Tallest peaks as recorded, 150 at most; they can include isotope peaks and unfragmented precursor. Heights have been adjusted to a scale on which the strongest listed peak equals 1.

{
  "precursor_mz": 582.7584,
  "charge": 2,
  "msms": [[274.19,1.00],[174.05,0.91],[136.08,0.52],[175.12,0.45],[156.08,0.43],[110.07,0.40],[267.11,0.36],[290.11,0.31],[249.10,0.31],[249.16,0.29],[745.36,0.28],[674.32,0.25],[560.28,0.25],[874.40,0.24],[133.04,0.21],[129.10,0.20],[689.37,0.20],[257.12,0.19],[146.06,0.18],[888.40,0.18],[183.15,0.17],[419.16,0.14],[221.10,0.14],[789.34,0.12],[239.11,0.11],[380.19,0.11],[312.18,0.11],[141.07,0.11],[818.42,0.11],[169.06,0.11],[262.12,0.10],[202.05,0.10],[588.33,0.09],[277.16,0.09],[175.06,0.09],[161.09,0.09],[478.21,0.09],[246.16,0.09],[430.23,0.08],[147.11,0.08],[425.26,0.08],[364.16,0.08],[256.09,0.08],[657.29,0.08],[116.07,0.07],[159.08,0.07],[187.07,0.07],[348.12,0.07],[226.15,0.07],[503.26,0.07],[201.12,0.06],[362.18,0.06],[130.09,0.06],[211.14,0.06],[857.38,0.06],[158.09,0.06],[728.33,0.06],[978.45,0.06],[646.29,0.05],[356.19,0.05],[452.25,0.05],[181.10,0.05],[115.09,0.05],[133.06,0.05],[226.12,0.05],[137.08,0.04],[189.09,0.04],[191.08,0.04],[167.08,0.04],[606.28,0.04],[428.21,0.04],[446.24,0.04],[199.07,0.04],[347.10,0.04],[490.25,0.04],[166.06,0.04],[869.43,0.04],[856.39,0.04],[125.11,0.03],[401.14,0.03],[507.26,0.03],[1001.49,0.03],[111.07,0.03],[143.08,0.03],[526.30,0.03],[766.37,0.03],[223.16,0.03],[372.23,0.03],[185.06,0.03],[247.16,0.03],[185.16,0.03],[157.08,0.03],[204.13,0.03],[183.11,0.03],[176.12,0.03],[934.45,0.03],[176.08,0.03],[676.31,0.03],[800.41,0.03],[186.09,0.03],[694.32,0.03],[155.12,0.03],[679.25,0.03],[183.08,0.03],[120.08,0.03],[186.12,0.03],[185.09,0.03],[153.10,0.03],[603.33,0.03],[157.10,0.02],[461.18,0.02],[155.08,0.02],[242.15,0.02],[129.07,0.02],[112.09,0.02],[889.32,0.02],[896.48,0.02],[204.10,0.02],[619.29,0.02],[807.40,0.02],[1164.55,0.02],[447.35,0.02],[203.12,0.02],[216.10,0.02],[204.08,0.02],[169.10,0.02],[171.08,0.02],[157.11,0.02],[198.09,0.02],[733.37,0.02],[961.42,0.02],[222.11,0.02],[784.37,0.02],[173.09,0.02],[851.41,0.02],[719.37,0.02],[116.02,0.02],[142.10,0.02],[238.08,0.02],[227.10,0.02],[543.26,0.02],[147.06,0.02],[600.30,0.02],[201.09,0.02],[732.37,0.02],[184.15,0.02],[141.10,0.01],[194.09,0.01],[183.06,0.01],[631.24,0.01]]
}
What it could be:
1. ADC[+57.0215]ETYLHR, 0.99
PTMs: carbamidomethylation on C3
Formula: C48H73N15O17S
Calculated mass: 1163.5030 Da
Matched intensity: 21%
Backbone bonds with an ion: 7 of 8
Residues whose order the peaks leave open: A1-D2
What each peak is: 110.07 is H immonium; 111.07 is H immonium 13C; 112.09 is R-NH3 immonium; 133.04 is C(cam) immonium; 136.08 is Y immonium; 137.08 is Y immonium 13C; 157.11 is y1-H2O; 158.09 is y1-NH3; 159.08 is a2; 169.06 is b2-H2O; 175.12 is y1; 176.12 is y1 13C; 187.07 is b2; 312.18 is y2; 347.10 is b3; 425.26 is y3; 588.33 is y4; 689.37 is y5; 800.41 is y6-H2O; 818.42 is y6; 961.42 is y7-NH3; 978.45 is y7

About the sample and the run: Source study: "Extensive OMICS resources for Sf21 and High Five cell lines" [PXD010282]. Organisms in this study: Spodoptera frugiperda and Trichoplusia ni. Recorded for this sample: strain: Sf21; material: cells; extract: tryptic peptides, high pH reversed-phase prefractionated; method: MaxQuant Andromeda peak list, HCD FTMS. Protease for the digest: trypsin. Note that fragments of known charge are reported as if singly charged.